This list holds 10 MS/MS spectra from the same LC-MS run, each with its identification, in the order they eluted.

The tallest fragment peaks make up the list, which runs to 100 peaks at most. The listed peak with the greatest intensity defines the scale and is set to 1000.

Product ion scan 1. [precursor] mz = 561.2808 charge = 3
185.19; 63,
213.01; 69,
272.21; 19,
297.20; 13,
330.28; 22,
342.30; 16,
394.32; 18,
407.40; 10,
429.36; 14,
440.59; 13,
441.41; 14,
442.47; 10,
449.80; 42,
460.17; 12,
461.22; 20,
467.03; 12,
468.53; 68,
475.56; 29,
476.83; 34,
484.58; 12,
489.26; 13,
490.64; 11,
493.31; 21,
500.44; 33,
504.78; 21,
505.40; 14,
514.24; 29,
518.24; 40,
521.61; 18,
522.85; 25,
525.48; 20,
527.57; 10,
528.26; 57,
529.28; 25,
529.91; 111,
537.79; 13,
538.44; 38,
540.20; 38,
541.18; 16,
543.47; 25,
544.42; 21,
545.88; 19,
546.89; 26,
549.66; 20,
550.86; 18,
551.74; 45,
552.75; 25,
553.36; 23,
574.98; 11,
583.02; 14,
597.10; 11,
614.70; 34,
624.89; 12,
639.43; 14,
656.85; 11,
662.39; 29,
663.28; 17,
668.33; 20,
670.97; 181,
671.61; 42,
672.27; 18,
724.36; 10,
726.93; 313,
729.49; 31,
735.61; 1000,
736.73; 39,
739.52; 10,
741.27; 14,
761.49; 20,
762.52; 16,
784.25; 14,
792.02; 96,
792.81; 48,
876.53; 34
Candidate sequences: {"VLENVTQHNETNQR": "near certain, 98%"}
Elemental formula: C68H112N24O26
Monoisotopic mass: 1680.8180 Da
Precursor error: +1.6 ppm
Matched intensity: 42%
Bond coverage: 5 of 13
Protein match: Protein wings apart-like (wapl, Q9W517)
Species: Drosophila melanogaster
Marked peaks:
761.49,y6+
449.80,y7++
670.97,y11++
735.61,y12++
792.02,y13++
185.19,a2+

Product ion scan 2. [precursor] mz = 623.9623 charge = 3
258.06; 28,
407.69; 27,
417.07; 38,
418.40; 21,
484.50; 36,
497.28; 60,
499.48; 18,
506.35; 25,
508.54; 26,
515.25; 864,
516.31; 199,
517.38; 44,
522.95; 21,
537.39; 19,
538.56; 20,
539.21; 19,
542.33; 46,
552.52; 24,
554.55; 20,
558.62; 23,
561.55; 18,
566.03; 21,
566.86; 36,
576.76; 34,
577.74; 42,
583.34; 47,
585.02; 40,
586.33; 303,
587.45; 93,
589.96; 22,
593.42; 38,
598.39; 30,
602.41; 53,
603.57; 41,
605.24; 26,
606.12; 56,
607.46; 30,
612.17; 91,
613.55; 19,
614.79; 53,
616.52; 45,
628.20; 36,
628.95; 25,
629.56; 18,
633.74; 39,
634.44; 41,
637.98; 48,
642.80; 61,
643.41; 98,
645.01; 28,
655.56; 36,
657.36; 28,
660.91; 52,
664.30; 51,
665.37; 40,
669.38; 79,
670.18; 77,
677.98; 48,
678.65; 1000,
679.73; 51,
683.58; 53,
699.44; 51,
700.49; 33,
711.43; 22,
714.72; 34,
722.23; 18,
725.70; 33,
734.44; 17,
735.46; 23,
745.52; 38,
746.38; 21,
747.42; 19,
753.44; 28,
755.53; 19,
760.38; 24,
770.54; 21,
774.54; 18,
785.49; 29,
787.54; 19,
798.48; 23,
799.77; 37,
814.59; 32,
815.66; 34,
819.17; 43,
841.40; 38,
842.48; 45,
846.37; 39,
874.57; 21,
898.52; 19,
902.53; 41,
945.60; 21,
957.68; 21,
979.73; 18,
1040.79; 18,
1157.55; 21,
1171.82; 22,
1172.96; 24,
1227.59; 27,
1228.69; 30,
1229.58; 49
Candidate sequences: {"KAEDAPADEEDLAPPSSK": "near certain, 99%"}
Elemental formula: C78H124N20O33
Monoisotopic mass: 1868.8640 Da
Precursor error: +0.6 ppm
Matched intensity: 43%
Bond coverage: 3 of 17
Protein match: Jumonji, AT rich interactive domain protein 2 (Jarid2, Q9VT00)
Species: Drosophila melanogaster
Marked peaks:
586.33,y6+
699.44,y7+
612.17,b6+
642.80,b12++
515.25,y5+ or b5+
678.65,y13++ or b13++
587.45,y6+ isotope

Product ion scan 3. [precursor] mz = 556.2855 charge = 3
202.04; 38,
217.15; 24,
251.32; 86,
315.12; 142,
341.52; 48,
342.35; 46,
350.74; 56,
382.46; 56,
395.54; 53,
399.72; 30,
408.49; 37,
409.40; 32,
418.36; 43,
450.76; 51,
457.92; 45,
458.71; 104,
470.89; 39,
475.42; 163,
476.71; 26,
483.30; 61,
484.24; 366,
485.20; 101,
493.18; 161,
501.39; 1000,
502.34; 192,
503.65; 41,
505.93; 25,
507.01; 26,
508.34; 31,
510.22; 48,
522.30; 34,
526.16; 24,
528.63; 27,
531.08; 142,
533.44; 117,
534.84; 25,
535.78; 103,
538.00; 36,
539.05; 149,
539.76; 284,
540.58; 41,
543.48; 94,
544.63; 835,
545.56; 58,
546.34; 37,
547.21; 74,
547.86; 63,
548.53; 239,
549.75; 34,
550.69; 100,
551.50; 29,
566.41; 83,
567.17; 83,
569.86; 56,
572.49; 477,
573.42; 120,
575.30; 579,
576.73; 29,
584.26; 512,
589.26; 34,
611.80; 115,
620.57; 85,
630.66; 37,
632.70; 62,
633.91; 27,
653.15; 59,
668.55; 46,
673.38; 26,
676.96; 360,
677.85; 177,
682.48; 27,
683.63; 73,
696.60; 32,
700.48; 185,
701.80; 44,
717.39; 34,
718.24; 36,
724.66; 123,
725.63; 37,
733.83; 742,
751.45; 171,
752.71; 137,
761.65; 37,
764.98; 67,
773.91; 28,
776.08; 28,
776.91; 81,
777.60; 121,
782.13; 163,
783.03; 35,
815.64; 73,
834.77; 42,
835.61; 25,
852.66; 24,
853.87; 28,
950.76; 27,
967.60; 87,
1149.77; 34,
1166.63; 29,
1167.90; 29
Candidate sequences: {"NSLLHGETDQAPVASK": "near certain, 99%"}
Elemental formula: C70H115N21O26
Monoisotopic mass: 1665.8322 Da
Precursor error: +1.5 ppm
Matched intensity: 49%
Bond coverage: 10 of 15
Protein match: LD34181p (SA1, Q9VM62)
Species: Drosophila melanogaster
Marked peaks:
501.39,y5+
251.32,y5++
572.49,y6+
700.48,y7+
815.64,y8+
458.71,y9++
620.57,y12++
676.96,y13++
733.83,y14++
776.91,y15++
315.12,b3+
751.45,b7+
967.60,b9+
484.24,b9++
548.53,b10++
1166.63,b11+
584.26,b11++
717.39,b14++
217.15,y2-NH3+
724.66,y14-H2O++
475.42,b9-H2O++
550.69,parent-H2O+++
502.34,y5+ isotope
573.42,y6+ isotope

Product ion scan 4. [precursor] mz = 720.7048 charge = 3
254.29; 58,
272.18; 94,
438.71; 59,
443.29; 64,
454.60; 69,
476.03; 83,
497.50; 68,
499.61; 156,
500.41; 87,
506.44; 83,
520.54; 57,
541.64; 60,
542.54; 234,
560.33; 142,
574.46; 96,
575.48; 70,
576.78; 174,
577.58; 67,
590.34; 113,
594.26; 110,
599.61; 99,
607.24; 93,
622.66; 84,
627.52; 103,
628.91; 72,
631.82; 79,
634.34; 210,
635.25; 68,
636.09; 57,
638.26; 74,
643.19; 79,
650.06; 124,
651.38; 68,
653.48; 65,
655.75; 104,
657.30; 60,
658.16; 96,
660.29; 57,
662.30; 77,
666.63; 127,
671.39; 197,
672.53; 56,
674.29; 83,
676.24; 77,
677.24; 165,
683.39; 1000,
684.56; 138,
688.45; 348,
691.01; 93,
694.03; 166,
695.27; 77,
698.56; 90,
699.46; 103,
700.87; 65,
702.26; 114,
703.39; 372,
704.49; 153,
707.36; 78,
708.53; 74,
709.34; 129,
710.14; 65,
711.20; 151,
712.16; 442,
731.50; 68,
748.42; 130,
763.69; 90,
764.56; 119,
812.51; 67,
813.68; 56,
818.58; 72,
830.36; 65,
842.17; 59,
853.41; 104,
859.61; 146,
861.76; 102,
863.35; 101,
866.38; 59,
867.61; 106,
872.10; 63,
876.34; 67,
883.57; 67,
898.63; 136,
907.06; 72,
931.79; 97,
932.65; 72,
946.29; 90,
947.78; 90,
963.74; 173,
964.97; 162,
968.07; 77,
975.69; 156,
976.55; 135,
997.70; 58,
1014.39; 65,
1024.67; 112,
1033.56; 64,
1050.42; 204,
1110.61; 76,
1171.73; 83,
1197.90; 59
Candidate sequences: {"IPSDM(ox)KPLLVSSQNNTANSK": "near certain, 99%"}
Elemental formula: C90H154N26O33S
Monoisotopic mass: 2159.0892 Da
Precursor error: +1.5 ppm
Matched intensity: 28%
Bond coverage: 11 of 19
Protein match: Nucleosome-remodeling factor subunit NURF301 (E(bx), Q9W0T1)
Species: Drosophila melanogaster
Marked peaks:
520.54,y5+
634.34,y6+
748.42,y7+
1050.42,y10+
631.82,y12++
975.69,y18++
683.39,y19+++
560.33,b5+
898.63,b8+
506.44,b9++
1110.61,b10+
1197.90,b11+
599.61,b11++
907.06,b17++
671.39,b6-NH3+
688.45,b6+ or y13++
635.25,y6+ isotope
672.53,b6-NH3+ isotope

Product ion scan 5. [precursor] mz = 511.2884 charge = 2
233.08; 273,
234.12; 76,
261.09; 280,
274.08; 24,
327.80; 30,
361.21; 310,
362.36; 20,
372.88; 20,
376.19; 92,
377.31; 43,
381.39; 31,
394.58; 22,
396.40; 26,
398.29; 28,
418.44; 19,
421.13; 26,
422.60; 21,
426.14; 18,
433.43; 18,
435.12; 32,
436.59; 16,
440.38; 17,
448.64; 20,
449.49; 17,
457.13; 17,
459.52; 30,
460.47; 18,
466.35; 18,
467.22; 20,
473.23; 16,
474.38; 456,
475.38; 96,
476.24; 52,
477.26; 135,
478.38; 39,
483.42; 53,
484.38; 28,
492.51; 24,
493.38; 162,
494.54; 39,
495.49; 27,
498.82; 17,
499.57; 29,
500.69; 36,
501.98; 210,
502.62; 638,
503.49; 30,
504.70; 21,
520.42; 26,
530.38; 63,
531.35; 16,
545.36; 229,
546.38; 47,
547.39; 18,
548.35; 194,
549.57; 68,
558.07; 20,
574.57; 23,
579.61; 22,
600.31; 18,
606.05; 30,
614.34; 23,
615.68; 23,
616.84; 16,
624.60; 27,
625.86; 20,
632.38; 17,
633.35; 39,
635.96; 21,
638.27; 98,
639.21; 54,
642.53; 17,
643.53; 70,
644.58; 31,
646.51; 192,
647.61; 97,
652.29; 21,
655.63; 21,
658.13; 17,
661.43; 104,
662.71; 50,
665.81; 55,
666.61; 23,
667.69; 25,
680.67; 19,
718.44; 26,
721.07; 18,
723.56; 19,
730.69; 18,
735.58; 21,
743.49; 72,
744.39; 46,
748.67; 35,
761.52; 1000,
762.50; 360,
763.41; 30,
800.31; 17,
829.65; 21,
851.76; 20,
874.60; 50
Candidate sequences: {"FLDTAISVR": "near certain, 99%"}
Elemental formula: C46H76N12O14
Monoisotopic mass: 1020.5604 Da
Precursor error: +1.8 ppm
Matched intensity: 65%
Bond coverage: 6 of 8
Marked peaks:
361.21,y3+
474.38,y4+
545.36,y5+
646.51,y6+
761.52,y7+
874.60,y8+
261.09,b2+
376.19,b3+
477.26,b4+
548.35,b5+
661.43,b6+
743.49,y7-H2O+
530.38,b5-H2O+
233.08,a2+
502.62,parent-H2O++
362.36,y3+ isotope
475.38,y4+ isotope
478.38,b4+ isotope
531.35,b5-H2O+ isotope
546.38,y5+ isotope
647.61,y6+ isotope
762.50,y7+ isotope

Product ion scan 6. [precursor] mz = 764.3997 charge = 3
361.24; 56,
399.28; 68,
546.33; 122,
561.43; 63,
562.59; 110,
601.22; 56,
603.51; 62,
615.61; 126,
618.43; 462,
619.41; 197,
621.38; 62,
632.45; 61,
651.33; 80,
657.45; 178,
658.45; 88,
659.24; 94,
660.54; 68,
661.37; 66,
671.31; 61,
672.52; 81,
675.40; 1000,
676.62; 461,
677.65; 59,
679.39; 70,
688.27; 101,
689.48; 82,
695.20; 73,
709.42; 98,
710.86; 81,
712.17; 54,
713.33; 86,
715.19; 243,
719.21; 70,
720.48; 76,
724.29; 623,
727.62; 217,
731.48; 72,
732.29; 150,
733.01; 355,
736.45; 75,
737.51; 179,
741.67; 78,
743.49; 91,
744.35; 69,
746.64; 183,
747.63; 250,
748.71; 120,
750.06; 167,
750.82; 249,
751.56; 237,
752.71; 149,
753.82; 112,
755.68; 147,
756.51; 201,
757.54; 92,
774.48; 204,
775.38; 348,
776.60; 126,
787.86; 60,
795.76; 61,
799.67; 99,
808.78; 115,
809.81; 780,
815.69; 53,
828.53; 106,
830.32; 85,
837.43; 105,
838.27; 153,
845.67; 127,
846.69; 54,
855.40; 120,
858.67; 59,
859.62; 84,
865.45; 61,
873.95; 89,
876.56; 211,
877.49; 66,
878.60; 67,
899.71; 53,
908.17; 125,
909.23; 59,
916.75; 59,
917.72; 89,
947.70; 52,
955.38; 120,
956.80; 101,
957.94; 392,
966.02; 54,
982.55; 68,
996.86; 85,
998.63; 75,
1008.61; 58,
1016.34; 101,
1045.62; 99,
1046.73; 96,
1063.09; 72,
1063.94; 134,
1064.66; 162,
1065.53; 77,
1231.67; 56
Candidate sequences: {"(ac)-ADIVM(ox)TQTPSSVSAAVGGTVTIK": "very likely, 90%"}
Elemental formula: C97H167N25O36S
Monoisotopic mass: 2290.1726 Da
Precursor error: +2.0 ppm
Matched intensity: 27%
Bond coverage: 7 of 22
Marked peaks:
361.24,y3+
561.43,y5+
618.43,y6+
675.40,y7+
774.48,y8+
845.67,y9+
688.27,b13++
724.29,b14++
837.43,b17++
966.02,b20++
657.45,y7-H2O+
756.51,y8-H2O+
671.31,b6-H2O+
828.53,y9-NH3+ or b17-H2O++
619.41,y6+ isotope
658.45,y7-H2O+ isotope
757.54,y8-H2O+ isotope
846.69,y9+ isotope

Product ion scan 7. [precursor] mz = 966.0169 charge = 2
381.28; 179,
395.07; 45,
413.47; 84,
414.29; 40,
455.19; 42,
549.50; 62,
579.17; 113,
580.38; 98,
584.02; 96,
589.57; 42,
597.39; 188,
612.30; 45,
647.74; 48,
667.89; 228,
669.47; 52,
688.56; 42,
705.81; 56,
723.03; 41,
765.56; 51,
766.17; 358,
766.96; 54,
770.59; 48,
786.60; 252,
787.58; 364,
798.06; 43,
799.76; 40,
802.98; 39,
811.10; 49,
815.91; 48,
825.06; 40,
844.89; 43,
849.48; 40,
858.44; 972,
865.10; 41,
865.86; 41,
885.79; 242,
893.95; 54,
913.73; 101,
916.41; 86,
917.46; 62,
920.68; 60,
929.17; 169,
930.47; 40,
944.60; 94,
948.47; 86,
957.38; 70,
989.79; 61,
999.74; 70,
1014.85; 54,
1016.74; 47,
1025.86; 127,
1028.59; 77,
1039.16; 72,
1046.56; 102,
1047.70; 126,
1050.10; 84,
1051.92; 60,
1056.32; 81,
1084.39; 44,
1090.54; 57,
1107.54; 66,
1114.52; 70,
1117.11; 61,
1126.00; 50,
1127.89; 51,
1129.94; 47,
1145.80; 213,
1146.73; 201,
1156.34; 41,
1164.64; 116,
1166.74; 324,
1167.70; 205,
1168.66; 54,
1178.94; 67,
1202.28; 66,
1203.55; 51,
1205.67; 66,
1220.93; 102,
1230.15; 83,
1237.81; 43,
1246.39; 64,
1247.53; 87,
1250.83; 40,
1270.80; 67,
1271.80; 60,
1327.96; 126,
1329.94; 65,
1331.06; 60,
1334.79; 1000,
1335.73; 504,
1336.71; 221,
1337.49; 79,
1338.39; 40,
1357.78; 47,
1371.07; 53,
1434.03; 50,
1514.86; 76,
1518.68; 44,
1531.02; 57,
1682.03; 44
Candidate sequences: {"TDPSPVPAPALVPNALSER": "very likely, 90%"}
Elemental formula: C85H139N23O28
Monoisotopic mass: 1930.0160 Da
Precursor error: +1.7 ppm
Matched intensity: 47%
Bond coverage: 8 of 18
Protein match: Jumonji, AT rich interactive domain protein 2 (Jarid2, Q9VT00)
Species: Drosophila melanogaster
Marked peaks:
786.60,y7+
885.79,y8+
1166.74,y11+
584.02,y11++
1237.81,y12+
1334.79,y13+
667.89,y13++
1434.03,y14+
1531.02,y15+
766.17,y15++
858.44,y17++
597.39,b6+
765.56,b8+
1046.56,b11+
1145.80,b12+
579.17,b6-H2O+
1028.59,b11-H2O+
1167.70,y11+ isotope
1335.73,y13+ isotope

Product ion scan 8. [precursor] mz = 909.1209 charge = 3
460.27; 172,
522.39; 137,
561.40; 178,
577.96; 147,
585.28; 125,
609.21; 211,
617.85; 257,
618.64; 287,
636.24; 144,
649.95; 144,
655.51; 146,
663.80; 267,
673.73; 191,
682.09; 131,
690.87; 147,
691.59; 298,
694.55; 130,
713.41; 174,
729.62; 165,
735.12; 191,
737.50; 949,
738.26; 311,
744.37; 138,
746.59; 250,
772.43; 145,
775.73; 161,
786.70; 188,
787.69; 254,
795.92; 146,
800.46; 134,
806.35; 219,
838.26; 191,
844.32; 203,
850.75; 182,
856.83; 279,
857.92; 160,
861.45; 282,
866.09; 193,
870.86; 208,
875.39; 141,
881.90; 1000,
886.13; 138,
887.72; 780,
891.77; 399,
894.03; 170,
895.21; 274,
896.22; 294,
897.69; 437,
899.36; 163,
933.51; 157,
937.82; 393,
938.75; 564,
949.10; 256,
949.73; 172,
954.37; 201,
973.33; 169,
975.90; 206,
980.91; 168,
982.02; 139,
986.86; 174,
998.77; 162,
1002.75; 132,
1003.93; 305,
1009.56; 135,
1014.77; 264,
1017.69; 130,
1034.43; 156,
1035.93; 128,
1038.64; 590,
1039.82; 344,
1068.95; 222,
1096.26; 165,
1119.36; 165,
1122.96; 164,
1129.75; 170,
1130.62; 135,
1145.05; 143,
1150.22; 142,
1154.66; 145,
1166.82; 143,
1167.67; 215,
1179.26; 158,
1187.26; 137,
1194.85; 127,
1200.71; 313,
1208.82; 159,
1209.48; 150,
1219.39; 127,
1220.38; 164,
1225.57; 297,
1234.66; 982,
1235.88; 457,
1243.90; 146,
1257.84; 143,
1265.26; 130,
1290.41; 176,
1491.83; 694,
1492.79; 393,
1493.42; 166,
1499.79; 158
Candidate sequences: {"LVLNM(ox)AENLDQSM(ox)PVTSITNEVFK": "near certain, 99%"}
Elemental formula: C117H193N29O41S2
Monoisotopic mass: 2724.3350 Da
Precursor error: +2.1 ppm
Matched intensity: 32%
Bond coverage: 12 of 23
Protein match: Cytokine-like nuclear factor N-PAC (Ndf, Q8T079)
Species: Drosophila melanogaster
Marked peaks:
522.39,y4+
737.50,y6+
850.75,y7+
937.82,y8+
1038.64,y9+
1234.66,y11+
691.59,y12++
735.12,y13++
856.83,y15++
1200.71,y21++
1014.77,b9+
1129.75,b10+
1491.83,b13+
746.59,b13++
895.21,b16++
938.75,b17++
1290.41,b23++
1039.82,y9+ isotope
1130.62,b10+ isotope
1492.79,b13+ isotope

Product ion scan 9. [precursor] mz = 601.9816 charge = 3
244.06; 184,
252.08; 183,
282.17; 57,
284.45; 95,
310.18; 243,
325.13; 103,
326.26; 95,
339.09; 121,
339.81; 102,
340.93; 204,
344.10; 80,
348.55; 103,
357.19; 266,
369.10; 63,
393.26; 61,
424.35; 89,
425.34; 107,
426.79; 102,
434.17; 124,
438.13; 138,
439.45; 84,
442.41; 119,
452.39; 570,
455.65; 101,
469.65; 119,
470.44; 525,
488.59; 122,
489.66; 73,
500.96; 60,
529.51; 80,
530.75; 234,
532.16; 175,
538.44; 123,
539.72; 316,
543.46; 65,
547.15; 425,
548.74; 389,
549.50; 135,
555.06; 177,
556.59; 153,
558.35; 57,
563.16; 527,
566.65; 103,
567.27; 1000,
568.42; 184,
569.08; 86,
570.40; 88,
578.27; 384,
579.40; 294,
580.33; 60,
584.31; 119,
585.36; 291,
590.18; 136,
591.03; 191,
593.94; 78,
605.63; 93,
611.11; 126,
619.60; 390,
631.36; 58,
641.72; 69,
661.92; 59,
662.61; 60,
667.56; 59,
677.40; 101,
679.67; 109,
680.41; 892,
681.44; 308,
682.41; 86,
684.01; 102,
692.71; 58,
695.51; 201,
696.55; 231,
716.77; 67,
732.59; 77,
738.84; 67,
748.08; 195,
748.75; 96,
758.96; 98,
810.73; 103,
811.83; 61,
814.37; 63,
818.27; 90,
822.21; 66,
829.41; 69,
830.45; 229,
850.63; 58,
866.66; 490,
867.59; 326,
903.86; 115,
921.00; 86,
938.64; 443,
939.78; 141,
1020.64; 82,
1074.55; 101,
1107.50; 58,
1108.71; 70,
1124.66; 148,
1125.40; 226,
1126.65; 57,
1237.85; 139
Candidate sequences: {"NPIASIVDQWIEQYK": "near certain, 99%"}
Elemental formula: C83H126N20O25
Monoisotopic mass: 1802.9203 Da
Precursor error: +1.5 ppm
Matched intensity: 38%
Bond coverage: 8 of 14
Protein match: LD34181p (SA1, Q9VM62)
Species: Drosophila melanogaster
Marked peaks:
310.18,y2+
438.13,y3+
567.27,y4+
284.45,y4++
680.41,y5+
340.93,y5++
866.66,y6+
325.13,b3+
695.51,b7+
348.55,b7++
938.64,b9+
1124.66,b10+
563.16,b10++
1237.85,b11+
619.60,b11++
684.01,b12++
748.08,b13++
829.41,b14++
568.42,y4+ isotope
681.44,y5+ isotope
867.59,y6+ isotope
939.78,b9+ isotope

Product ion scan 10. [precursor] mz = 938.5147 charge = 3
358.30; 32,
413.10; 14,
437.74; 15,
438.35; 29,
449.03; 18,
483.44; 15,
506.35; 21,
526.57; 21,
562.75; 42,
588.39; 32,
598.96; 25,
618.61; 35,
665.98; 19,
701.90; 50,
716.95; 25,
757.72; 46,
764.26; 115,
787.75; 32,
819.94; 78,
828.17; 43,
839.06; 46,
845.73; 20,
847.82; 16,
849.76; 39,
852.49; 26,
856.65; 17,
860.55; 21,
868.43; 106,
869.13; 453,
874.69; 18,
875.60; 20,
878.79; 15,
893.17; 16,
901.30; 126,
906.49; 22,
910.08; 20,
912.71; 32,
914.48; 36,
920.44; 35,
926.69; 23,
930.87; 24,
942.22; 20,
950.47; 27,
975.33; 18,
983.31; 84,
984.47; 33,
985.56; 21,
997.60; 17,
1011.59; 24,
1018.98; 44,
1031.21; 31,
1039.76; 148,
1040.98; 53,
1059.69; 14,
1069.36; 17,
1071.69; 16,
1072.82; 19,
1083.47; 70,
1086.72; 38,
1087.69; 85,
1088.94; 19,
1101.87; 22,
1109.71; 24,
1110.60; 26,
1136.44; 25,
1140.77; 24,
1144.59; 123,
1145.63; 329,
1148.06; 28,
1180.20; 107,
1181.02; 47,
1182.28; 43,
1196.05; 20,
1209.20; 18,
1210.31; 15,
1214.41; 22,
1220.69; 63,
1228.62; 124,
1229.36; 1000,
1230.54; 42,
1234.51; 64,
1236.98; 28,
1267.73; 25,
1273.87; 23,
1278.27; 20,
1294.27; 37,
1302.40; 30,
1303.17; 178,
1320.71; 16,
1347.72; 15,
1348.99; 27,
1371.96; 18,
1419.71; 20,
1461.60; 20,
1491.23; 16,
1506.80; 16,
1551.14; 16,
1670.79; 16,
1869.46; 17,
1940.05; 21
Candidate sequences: {"LPFPAPIIFQAISANFPDKGTAQELK": "very likely, 90%"}
Elemental formula: C133H205N31O36
Monoisotopic mass: 2812.5164 Da
Precursor error: +2.1 ppm
Matched intensity: 19%
Bond coverage: 10 of 25
Protein match: Histone-lysine N-methyltransferase E(z) (E(z), P42124)
Species: Drosophila melanogaster
Marked peaks:
588.39,y5+
1086.72,y10+
845.73,y16++
983.31,y18++
1039.76,y19++
1144.59,y21++
1180.20,y22++
1228.62,y23++
1302.40,y24++
868.43,y24+++
358.30,b3+
1940.05,b18+
901.30,y25+++ or y17-NH3++

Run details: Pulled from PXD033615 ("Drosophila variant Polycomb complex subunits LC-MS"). In terms of species, the sample is from Drosophila melanogaster. The sample: material: embryo nuclear extract; time: 12 to 24 h embryos; treatment: bait Jarid2; genotype: BioTAP-tagged transgenic line; method: BioTAP-XL affinity purification. The proteins underwent trypsin digestion. The technique used to fragment the peptides was CID. Low-resolution MS/MS; allow 0.5 m/z on fragment masses.